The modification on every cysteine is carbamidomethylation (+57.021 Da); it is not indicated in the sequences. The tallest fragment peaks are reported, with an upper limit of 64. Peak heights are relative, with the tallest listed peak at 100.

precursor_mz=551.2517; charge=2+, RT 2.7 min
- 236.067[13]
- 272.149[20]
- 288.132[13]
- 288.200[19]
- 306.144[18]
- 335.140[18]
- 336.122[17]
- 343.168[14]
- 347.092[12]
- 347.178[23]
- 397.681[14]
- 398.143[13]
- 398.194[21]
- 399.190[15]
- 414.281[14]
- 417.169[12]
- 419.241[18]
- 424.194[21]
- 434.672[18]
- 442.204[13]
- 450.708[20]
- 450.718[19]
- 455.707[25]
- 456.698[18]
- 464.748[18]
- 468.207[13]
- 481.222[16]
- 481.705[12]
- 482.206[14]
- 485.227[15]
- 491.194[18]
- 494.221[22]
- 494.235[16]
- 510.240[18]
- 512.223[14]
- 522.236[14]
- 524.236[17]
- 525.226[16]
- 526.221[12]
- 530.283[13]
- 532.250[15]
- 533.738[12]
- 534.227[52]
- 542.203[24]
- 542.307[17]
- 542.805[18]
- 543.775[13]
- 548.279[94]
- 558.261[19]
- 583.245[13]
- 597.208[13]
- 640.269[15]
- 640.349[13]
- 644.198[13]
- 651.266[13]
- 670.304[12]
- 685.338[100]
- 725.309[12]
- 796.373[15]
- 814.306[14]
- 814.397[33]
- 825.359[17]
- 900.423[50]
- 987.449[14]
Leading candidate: NSSQHEMIR
Match confidence: 0.99
Modified residues: none
Molecular formula: C43H72N16O16S
Theoretical neutral mass: 1100.5033 Da
Intensity explained: 35%
Cleavages seen: 6 of 8
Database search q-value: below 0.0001
Fragment assignments:
* 288.200 = y2
* 419.241 = y3
* 548.279 = y4
* 685.338 = y5
* 343.168 = y5 2+
* 900.423 = y7
* 450.718 = y7 2+
* 987.449 = y8
* 494.235 = y8 2+
* 417.169 = b4
* 814.306 = b7
* 796.373 = y6-NH3
* 398.194 = y6-H2O 2+
* 442.204 = y7-NH3 2+
* 485.227 = y8-H2O 2+
* 398.143 = internal HEM

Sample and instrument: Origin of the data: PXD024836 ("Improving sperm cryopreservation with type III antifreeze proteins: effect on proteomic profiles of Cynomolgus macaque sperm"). The digesting enzyme was trypsin. The experiment used timsTOF Pro as its mass spectrometer.